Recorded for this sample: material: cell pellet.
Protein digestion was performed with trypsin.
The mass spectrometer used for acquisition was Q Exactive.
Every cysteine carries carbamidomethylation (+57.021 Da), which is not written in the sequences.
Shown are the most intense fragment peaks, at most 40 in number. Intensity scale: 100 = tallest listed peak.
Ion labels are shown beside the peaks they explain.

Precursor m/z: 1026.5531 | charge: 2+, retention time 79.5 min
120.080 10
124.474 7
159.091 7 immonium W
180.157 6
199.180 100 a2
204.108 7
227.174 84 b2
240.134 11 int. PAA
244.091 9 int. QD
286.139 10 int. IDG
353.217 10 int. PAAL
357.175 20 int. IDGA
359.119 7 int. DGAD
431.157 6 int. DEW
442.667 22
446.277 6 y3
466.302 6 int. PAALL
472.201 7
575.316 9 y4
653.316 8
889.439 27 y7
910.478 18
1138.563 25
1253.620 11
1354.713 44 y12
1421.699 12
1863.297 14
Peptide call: IIIDGADPAALLAQDEWIK (probable)
Modified residues: none | Monoisotopic mass: 2051.0939 Da | Cleavages seen: 5 of 18 | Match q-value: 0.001 | Measured neutral mass: 2051.092 Da